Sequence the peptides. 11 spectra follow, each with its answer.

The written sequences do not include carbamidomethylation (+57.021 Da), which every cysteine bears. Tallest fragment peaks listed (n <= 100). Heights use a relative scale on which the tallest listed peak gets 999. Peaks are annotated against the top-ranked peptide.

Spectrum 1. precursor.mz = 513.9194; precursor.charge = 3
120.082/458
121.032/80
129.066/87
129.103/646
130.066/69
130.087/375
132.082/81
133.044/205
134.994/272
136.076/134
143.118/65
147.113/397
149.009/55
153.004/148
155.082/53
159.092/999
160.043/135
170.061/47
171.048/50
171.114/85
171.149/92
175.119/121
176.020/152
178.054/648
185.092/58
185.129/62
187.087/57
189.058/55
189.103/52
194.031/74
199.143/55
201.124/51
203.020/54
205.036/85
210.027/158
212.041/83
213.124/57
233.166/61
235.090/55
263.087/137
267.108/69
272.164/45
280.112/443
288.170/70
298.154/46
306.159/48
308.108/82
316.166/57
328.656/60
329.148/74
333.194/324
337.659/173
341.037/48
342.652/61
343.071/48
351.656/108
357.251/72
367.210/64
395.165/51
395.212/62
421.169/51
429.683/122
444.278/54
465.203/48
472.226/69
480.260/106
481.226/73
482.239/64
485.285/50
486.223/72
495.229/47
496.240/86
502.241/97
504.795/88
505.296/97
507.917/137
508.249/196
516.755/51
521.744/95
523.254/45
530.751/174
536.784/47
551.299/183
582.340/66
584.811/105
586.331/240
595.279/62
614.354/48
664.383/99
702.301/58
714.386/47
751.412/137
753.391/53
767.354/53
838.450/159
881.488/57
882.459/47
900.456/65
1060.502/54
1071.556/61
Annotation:
ion	m/z
y1	147.113
y2	333.194
y3	480.260
y4	551.299
y5	664.383
y6	751.412
y7	838.450
b2	308.108
b5	702.301
b5^2	351.656
b6^2	395.165
b8^2	495.229
b9	1060.502
b9^2	530.751
y1-18	129.103
y1-17	130.087
y2-17	316.166
y6-18^2	367.210
b5-18^2	342.652
b7-18^2	429.683
b8-18^2	486.223
b9-18^2	521.744
b10-18^2	595.279
a1	133.044
a2	280.112
prec-18^3	507.917
prec-17^3	508.249
int. LA	185.129
int. SL	201.124
int. EH	267.108
int. KEHS	482.239
imm. F	120.082
imm. W	159.092
Likeliest peptide: CFKEHSSLAFWK
Assignment confidence: 99%
Error: +1.5 ppm
From protein: Beta-2-glycoprotein 1 (APOH, P02749)
Order taken from the database: C1-F2, K3-H5

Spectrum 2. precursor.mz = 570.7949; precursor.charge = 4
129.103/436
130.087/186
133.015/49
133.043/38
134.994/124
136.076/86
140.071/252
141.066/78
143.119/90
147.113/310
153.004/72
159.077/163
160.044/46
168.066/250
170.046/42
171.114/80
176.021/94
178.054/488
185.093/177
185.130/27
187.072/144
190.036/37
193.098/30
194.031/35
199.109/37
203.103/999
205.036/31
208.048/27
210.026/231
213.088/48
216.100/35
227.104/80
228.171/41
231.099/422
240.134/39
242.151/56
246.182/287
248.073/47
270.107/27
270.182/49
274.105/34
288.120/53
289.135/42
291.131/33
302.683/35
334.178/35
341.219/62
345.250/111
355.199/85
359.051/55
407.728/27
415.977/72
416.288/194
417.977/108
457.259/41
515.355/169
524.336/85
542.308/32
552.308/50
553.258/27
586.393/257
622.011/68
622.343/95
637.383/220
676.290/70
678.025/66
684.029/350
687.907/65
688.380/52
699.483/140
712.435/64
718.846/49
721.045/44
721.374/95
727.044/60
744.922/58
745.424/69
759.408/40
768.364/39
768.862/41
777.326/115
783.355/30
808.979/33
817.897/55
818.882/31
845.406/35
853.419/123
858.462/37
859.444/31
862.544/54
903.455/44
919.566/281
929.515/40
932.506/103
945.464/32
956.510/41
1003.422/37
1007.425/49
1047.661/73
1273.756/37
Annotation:
ion	m/z
y1	147.113
y2	246.182
y3	345.250
y4	416.288
y5	515.355
y6	586.393
y7	699.483
y8	862.544
y9	919.566
y10	1047.661
y10^2	524.336
y12	1273.756
y12^2	637.383
y13^2	687.907
y14^2	744.922
y15^2	808.979
y17^2	932.506
y17^3	622.011
y19^3	684.029
y20^3	727.044
b2	231.099
b3	288.120
y1-18	129.103
y1-17	130.087
y2-18	228.171
b2-18	213.088
b3-18	270.107
a2	203.103
int. AV-28	143.119
int. EG-28	159.077
int. AV	171.114
int. LA	185.130
int. EG	187.072
int. TP	199.109
int. NT	216.100
int. PE	227.104
int. AVA	242.151
int. SC	248.073
int. VAV	270.182
int. GES	274.105
int. CK	289.135
int. GYL	334.178
int. AVAV	341.219
int. PEK	355.199
imm. C(cam)	133.043
imm. Y	136.076
y17^3 M+1	622.343
y14^2 M+1	745.424
Likeliest peptide: TEGESCKNTPEKGYLAVAVVK
Assignment confidence: 99%
Error: +1.6 ppm
From protein: Serotransferrin (TF, Q29443)
Order taken from the database: S5-C6, P10-E11

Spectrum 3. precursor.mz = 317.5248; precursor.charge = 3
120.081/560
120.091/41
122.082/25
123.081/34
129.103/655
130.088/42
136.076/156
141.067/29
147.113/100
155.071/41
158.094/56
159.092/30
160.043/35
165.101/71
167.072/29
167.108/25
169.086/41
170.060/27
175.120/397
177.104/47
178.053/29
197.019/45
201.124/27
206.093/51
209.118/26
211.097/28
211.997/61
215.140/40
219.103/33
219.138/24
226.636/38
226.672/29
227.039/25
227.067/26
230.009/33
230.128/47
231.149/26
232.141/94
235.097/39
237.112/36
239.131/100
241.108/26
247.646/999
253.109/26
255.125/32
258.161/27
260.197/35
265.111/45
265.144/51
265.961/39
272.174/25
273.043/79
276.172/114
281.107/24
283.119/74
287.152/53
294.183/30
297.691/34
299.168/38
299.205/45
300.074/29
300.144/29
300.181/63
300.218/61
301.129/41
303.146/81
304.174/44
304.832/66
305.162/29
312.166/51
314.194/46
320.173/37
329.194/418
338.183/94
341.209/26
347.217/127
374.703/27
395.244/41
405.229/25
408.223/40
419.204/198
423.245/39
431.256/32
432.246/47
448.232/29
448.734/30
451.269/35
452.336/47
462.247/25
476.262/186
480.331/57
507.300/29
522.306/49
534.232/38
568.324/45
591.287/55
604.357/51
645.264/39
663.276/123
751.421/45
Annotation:
ion	m/z
y1	175.120
y2	232.141
y3	329.194
y3^2	165.101
y4	476.262
y5	604.357
y6	751.421
y1-17	158.094
y3-17	312.166
imm. F	120.081
Likeliest peptide: AKFKFPGR
Assignment confidence: 98%
Error: +2.9 ppm
Order taken from the database: A1-K2

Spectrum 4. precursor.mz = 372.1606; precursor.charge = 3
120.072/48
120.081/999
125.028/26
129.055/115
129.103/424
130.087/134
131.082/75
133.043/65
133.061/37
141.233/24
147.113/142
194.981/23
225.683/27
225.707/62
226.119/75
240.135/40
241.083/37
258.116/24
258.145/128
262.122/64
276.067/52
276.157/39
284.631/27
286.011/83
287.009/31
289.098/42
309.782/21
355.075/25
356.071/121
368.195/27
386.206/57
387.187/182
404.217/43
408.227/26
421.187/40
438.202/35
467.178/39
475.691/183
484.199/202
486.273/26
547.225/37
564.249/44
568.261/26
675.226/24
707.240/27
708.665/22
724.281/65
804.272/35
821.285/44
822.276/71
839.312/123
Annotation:
ion	m/z
y1	147.113
y2	276.157
y3	404.217
y4	564.249
y5	724.281
y7^2	484.199
b6	839.312
y1-18	129.103
y1-17	130.087
y2-18	258.145
y3-18	386.206
y3-17	387.187
y4-17	547.225
y5-17	707.240
y6-18	821.285
y6-17	822.276
y7-17^2	475.691
int. DC	276.067
int. CQ	289.098
imm. F	120.081
imm. C(cam)	133.043
Likeliest peptide: FKDCCQEK
Assignment confidence: 99%
Error: +1.5 ppm
From protein: Vitamin D-binding protein (GC, Q3MHN5)
Order taken from the database: K2-D3

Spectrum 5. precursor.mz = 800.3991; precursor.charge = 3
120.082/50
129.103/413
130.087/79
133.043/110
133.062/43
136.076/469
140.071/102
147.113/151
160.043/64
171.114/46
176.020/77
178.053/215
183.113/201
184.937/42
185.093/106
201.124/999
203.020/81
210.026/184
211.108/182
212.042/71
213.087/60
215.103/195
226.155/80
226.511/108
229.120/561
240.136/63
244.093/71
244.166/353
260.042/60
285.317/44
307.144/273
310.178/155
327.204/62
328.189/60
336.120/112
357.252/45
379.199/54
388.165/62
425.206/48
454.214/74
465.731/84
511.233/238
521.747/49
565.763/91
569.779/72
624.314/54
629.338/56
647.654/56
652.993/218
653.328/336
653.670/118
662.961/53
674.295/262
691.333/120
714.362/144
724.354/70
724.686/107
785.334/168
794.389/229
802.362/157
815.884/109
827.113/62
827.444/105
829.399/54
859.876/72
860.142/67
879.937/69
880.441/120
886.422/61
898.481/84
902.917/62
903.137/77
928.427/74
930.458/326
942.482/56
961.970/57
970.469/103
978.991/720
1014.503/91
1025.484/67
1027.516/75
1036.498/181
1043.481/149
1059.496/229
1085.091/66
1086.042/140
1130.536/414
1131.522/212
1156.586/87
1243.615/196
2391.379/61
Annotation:
ion	m/z
y1	147.113
y2	307.144
y3	454.214
y4	511.233
y5	674.295
y6	802.362
y7	930.458
y7^2	465.731
y8	1059.496
y9	1130.536
y9^2	565.763
y10	1243.615
y13^2	815.884
y14^2	879.937
y16^2	978.991
y17^2	1036.498
y18^2	1086.042
b2	229.120
b3	328.189
b9	1043.481
b10	1156.586
y1-18	129.103
y1-17	130.087
y6-17	785.334
y8-17^2	521.747
y16-17^2	970.469
y17-18^2	1027.516
b2-18	211.108
b3-18	310.178
b4-18	425.206
b9-18	1025.484
b10-18^2	569.779
a2	201.124
prec-18^3	794.389
int. DP-28	185.093
int. DP	213.087
int. VD	215.103
int. PTK	327.204
int. CNL	388.165
int. PTKCNL	714.362
imm. F	120.082
imm. C(cam)	133.043
imm. Y	136.076
y14^2 M+1	880.441
Likeliest peptide: EVVDPTKCNLLAEKQYGFCK
Assignment confidence: 99%
Error: +3.9 ppm
From protein: Alpha-2-HS-glycoprotein (AHSG, P12763)
Order taken from the database: E1-V2, P5-T6, C8-N9

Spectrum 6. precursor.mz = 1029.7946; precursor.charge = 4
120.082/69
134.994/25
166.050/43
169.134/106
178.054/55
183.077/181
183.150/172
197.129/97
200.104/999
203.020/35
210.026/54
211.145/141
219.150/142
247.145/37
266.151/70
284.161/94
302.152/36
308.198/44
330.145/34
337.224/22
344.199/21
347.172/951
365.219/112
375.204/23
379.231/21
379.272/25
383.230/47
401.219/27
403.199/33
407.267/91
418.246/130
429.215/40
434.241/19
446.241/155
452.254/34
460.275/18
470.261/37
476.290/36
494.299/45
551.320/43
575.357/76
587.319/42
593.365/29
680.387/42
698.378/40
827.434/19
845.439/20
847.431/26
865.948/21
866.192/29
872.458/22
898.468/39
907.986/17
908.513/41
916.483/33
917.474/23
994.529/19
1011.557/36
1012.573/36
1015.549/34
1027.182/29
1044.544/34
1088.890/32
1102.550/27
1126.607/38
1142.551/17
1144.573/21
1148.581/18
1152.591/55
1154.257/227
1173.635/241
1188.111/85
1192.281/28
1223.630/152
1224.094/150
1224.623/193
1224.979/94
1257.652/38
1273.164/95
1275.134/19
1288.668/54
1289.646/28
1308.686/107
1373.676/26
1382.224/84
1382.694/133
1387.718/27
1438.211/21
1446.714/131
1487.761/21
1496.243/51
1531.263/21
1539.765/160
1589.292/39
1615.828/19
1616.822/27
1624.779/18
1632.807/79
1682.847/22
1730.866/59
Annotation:
ion	m/z
y4	460.275
y6^2	344.199
y7	847.431
y10	1173.635
y10^2	587.319
y11	1288.668
y12	1387.718
y14	1615.828
y15^2	872.458
y16^2	907.986
y18^2	1044.544
y20^2	1152.591
y21^2	1188.111
y22^2	1223.630
y23^2	1273.164
y24^2	1308.686
y25^2	1382.224
y26^2	1446.714
y27^2	1496.243
y28^2	1539.765
y29^2	1589.292
y30^2	1632.807
y30^3	1088.890
y32^2	1730.866
y32^3	1154.257
b2	200.104
b3	347.172
b4	446.241
y25-17^2	1373.676
y26-17^2	1438.211
y27-17^2	1487.761
y28-17^2	1531.263
b2-17	183.077
b3-17	330.145
b4-17	429.215
a4	418.246
int. VP-28	169.134
int. PL-28	183.150
int. VP	197.129
int. PL	211.145
int. FV-28	219.150
int. FV	247.145
int. PVS-18	266.151
int. PVS	284.161
int. PLP	308.198
int. QFV	375.204
int. PVSV	383.230
int. VPLP	407.267
int. PVSVS	470.261
int. PLPVS	494.299
int. PLPVSV	593.365
imm. F	120.082
y14 M+1	1616.822
Likeliest peptide: AQFVPLPVSVSVEFAVAATDCIAKEVVDPTKCNLLAEK
Assignment confidence: 99%
Error: +4.1 ppm
From protein: Alpha-2-HS-glycoprotein (AHSG, P12763)
Order taken from the database: A1-Q2, P5-L6, P7-V8, T19-D20, C21-I22, E25-V26, P29-K31, N33-L34, L35-K38

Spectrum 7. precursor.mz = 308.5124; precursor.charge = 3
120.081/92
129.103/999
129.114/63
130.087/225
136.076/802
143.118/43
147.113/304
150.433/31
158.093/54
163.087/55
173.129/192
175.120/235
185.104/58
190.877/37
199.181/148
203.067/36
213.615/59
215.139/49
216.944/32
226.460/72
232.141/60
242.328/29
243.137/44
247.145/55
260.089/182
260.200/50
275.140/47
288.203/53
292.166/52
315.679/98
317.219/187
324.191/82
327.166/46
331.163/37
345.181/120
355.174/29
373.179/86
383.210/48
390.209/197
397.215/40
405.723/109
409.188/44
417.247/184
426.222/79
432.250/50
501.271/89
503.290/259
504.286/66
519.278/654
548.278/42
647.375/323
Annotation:
ion	m/z
y1	147.113
y2	260.200
y3	317.219
y4	432.250
y5	519.278
y6	647.375
y6^2	324.191
y7^2	405.723
y1-18	129.103
y1-17	130.087
y5-18	501.271
y6-17^2	315.679
y7-17^2	397.215
int. SD	203.067
int. SDG	260.089
int. YK	292.166
int. KSD	331.163
imm. Y	136.076
Likeliest peptide: IYKSDGIK
Assignment confidence: 99%
Error: +3.2 ppm
From protein: ADP/ATP translocase 2 (SLC25A5, P05141)
Order taken from the database: none

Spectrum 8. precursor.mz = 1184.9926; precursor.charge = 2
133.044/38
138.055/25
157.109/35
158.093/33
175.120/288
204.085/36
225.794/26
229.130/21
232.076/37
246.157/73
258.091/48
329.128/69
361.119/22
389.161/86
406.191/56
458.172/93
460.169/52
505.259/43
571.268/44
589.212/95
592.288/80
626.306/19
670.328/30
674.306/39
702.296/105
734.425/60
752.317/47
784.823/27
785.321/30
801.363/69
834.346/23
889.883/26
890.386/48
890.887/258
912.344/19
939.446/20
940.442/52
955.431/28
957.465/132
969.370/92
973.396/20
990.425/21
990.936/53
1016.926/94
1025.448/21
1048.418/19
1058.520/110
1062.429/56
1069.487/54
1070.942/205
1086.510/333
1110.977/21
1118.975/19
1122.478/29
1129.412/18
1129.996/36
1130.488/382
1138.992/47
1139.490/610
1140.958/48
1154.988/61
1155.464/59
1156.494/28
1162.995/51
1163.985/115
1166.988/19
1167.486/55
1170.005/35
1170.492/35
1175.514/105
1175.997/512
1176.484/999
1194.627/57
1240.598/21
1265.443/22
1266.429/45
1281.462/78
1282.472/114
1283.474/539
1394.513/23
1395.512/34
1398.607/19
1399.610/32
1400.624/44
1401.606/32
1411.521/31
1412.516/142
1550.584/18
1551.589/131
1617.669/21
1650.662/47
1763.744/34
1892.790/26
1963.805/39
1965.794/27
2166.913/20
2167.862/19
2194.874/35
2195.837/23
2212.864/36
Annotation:
ion	m/z
y1	175.120
y2	246.157
y3	406.191
y4	505.259
y5	592.288
y6	752.317
y7	912.344
y8	969.370
y9	1129.412
y11	1283.474
y12	1412.516
y13^2	784.823
y14^2	834.346
y15^2	890.887
y17^2	990.936
y18^2	1070.942
b4	460.169
b5	589.212
b6	702.296
b7	801.363
b8	957.465
b9	1086.510
b11	1240.598
b12	1400.624
b14	1617.669
b17	1963.805
b18^2	1062.429
b19	2194.874
y1-18	157.109
y1-17	158.093
y2-17	229.130
y3-17	389.161
y11-18	1265.443
y11-17	1266.429
y12-18	1394.513
y12-17	1395.512
y13-18	1550.584
y13-17	1551.589
y14-17	1650.662
y15-17	1763.744
y16-17	1892.790
y19-17^2	1110.977
b8-18	939.446
b8-17	940.442
b9-17	1069.487
b17-18^2	973.396
a6	674.306
a9	1058.520
prec-18^2	1175.997
prec-17^2	1176.484
int. CA	232.076
int. PC	258.091
int. PCA	329.128
int. CAE	361.119
int. PCAE	458.172
int. PCAELV	670.328
imm. C(cam)	133.044
y13^2 M+1	785.321
Likeliest peptide: MPCAELVREPGCGCCSVCAR
Assignment confidence: 99%
Error: +1.4 ppm
From protein: Insulin-like growth factor-binding protein 2 (IGFBP2, P18065)
Order taken from the database: M1-P2, P10-G11

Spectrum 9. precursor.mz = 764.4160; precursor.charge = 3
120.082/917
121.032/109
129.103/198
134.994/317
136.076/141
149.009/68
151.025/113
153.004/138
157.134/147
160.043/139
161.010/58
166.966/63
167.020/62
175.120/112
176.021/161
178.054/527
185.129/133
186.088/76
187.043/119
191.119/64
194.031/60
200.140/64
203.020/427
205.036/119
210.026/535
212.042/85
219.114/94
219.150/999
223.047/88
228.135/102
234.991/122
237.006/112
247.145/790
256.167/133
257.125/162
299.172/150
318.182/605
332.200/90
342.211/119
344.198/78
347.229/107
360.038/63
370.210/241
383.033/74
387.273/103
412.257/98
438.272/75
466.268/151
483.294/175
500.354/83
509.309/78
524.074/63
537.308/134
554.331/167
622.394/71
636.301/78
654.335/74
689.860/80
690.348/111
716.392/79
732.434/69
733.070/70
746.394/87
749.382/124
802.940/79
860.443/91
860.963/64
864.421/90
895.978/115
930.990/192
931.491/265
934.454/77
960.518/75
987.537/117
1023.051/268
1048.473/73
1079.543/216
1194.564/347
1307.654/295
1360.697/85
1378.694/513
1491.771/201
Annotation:
ion	m/z
y3	347.229
y5	636.301
y6	749.382
y7	864.421
y9	1079.543
y10	1194.564
y11	1307.654
y11^2	654.335
y12	1378.694
y12^2	689.860
y13	1491.771
y13^2	746.394
y14^2	802.940
y17^2	930.990
y18^2	987.537
y19^2	1023.051
b2	247.145
b3	318.182
y1-18	129.103
y12-18	1360.697
a2	219.150
int. AL-28	157.134
int. AL	185.129
int. AN	186.088
int. FA-28	191.119
int. NL-28	200.140
int. FA	219.114
int. NL	228.135
int. ALA	256.167
int. AAN	257.125
int. ANL	299.172
int. FAL	332.200
int. LAAN	370.210
int. ANLI	412.257
imm. F	120.082
y17^2 M+1	931.491
Likeliest peptide: VFALAANLIAIDSKDLCETVK
Assignment confidence: 99%
Error: +0.8 ppm
From protein: Complement C3 (C3, Q2UVX4)
Order taken from the database: V1-F2, A5-N7, S13-K14, C17-E18, T19-K21

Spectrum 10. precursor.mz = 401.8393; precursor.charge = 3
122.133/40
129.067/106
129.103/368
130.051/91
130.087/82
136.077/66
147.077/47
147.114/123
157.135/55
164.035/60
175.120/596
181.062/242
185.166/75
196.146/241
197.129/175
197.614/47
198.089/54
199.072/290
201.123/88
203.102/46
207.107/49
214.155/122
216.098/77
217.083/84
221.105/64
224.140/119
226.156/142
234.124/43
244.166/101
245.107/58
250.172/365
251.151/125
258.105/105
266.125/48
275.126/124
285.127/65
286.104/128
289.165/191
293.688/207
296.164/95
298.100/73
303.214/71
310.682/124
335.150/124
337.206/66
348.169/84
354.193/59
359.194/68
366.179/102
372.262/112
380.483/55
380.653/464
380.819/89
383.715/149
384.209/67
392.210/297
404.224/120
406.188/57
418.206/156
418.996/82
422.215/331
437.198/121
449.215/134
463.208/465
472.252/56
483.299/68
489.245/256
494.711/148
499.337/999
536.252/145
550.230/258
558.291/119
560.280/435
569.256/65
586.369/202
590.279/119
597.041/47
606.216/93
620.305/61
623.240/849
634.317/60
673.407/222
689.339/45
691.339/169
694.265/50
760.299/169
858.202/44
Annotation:
ion	m/z
y1	175.120
y2	335.150
y3	406.188
y4	463.208
y5	623.240
y6	760.299
y6^2	380.653
y7^2	437.198
y8^2	494.711
b2	216.098
y5-17	606.216
y9-17^2	550.230
b2-18	198.089
b2-17	199.072
int. DLH	366.179
Likeliest peptide: SQDLHCGACR
Assignment confidence: 99%
Error: +3.3 ppm
From protein: Protein canopy homolog 2 (CNPY2, Q9Y2B0)
Order taken from the database: S1-Q2

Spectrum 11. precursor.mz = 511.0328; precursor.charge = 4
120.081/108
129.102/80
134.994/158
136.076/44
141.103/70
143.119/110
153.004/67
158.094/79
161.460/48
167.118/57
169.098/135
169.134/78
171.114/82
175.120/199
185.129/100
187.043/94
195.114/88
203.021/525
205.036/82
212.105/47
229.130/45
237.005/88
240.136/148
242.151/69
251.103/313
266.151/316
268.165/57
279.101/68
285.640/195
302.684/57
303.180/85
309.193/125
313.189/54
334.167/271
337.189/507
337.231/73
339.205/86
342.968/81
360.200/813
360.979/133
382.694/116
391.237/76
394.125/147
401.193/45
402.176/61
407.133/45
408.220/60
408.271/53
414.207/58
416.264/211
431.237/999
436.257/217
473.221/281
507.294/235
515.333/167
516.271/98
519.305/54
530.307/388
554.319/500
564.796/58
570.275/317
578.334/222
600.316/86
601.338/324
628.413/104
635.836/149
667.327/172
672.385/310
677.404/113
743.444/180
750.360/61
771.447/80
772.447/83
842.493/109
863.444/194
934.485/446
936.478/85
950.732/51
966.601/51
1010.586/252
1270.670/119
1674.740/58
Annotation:
ion	m/z
y1	175.120
y3	303.180
y4	360.200
y5	431.237
y6	530.307
y7	601.338
y8	672.385
y9	771.447
y10	842.493
y12	1010.586
y13^2	554.319
b2	185.129
b5	473.221
b6	570.275
b7	667.327
b9	863.444
b10	934.485
b14	1270.670
y1-17	158.094
y2-17	229.130
y5-17	414.207
b2-18	167.118
int. AP-28	141.103
int. VA-28	143.119
int. AP	169.098
int. VA	171.114
int. PP	195.114
int. PAA	240.136
int. AAV	242.151
int. APP	266.151
int. PVA	268.165
int. AAVA	313.189
int. APPA	337.189
int. PAAV	339.205
int. PPPV	391.237
int. PPAAV	436.257
int. PPAAVA	507.294
Likeliest peptide: LAACGPPPVAPPAAVAAVAGGAR
Assignment confidence: 99%
Error: +4.0 ppm
From protein: Insulin-like growth factor-binding protein 2 (IGFBP2, P18065)
Order taken from the database: L1-A2, A3-G5, P8-V9, P12-A13, G21-A22

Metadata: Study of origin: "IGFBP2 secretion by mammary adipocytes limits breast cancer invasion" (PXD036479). Species sampled: Homo sapiens. The study asks how IGFBP2 secreted by breast adipocytes limits breast cancer invasion. To find IGFBP2 binding partners, MDA-MB-231 cells were incubated with fibroblast-conditioned medium containing IGFBP2-Clover or recombinant GFP as control, and the medium was cross-linked and GFP-trap immunoprecipitated for label-free proteomics. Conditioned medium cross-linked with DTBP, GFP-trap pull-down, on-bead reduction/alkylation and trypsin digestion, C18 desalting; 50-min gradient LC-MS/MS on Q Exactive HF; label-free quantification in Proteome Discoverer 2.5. Recorded for this sample: material: conditioned medium; extract: GFP-trap immunoprecipitation after DTBP cross-linking. The digesting enzyme was trypsin. Mass spectrometer: Q Exactive HF. Fragmentation method: HCD.